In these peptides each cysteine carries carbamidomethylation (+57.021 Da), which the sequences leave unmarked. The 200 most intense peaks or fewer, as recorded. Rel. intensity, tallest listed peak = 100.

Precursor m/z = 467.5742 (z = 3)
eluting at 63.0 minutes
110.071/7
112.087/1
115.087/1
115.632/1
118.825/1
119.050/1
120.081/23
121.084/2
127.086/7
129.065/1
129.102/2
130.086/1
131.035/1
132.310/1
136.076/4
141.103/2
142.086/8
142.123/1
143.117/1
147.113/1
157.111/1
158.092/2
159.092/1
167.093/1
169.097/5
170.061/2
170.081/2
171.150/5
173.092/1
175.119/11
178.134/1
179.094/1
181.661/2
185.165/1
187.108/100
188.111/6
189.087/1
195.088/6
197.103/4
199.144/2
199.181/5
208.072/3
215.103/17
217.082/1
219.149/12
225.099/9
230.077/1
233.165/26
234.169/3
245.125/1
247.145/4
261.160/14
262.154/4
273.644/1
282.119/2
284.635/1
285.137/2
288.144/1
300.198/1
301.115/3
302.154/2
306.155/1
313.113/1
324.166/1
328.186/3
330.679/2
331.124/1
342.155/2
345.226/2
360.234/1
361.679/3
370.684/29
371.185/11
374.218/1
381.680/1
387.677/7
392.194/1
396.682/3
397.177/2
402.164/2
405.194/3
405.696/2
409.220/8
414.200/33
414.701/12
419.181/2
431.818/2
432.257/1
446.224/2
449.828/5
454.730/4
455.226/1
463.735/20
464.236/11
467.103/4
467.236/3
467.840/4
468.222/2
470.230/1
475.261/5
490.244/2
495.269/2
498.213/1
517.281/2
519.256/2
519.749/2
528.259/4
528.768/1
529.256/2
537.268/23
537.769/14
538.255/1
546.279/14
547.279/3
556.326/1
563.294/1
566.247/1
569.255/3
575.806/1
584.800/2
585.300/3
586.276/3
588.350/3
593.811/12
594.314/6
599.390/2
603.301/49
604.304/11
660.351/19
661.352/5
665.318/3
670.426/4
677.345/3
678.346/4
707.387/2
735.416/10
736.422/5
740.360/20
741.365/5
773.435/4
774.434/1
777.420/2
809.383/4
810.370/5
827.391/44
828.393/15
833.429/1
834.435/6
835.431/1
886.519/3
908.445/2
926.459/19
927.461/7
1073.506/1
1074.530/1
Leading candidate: DVLFVSHGHFSR (confidence 0.99)
Mods: none
Precursor mass error: +0.8 ppm
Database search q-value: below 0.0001
Source protein: Acid phosphatase (gpm2, Q6MWZ7)
Neutral mass: 1399.701 Da
Peak identities:
- 110.071: imm(H)
- 112.087: imm(R-NH3)
- 120.081: imm(F)
- 121.084: imm(F) M+1
- 158.092: y1-NH3
- 167.093: HG-CO internal
- 175.119: y1
- 187.108: a2
- 188.111: a2 M+1
- 195.088: HG internal
- 197.103: SH-CO internal
- 215.103: b2
- 219.149: FV-CO internal
- 225.099: SH internal
- 233.165: LF-CO internal
- 234.169: LF-CO internal M+1
- 245.125: y2-NH3
- 247.145: FV internal
- 261.160: LF internal
- 262.154: y2
- 273.644: y4(2+)
- 282.119: SHG internal
- 285.137: HF internal
- 302.154: y5(2+)
- 306.155: VSH-H2O internal
- 324.166: VSH internal
- 328.186: b3
- 342.155: GHF internal
- 361.679: y6-H2O(2+)
- 370.684: y6(2+)
- 371.185: y6(2+) M+1
- 392.194: y3-NH3
- 405.194: y7-H2O(2+)
- 405.696: y7-H2O(2+) M+1
- 409.220: y3
- 414.200: y7(2+)
- 414.701: y7(2+) M+1
- 419.181: SHGH internal
- 454.730: y8-H2O(2+)
- 463.735: y8(2+)
- 464.236: y8(2+) M+1
- 475.261: b4
- 529.256: y4-NH3
- 537.268: y9(2+)
- 537.769: y9(2+) M+1
- 546.279: y4
- 547.279: y4 M+1
- 584.800: y10-H2O(2+)
- 586.276: y5-NH3
- 593.811: y10(2+)
- 594.314: y10(2+) M+1
- 603.301: y5
- 604.304: y5 M+1
- 740.360: y6
- 741.365: y6 M+1
- 809.383: y7-H2O
- 810.370: y7-NH3
- 827.391: y7
- 828.393: y7 M+1
- 908.445: y8-H2O
- 926.459: y8
- 927.461: y8 M+1
Likely also present: ITDNALIPMKER [z=3] - y3 432.257, y4 563.294, y5 660.351, y6 773.435, y7 886.519

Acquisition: Sample origin: Mycobacterium tuberculosis H37Rv. Digested with trypsin. Spectra from Orbitrap Eclipse.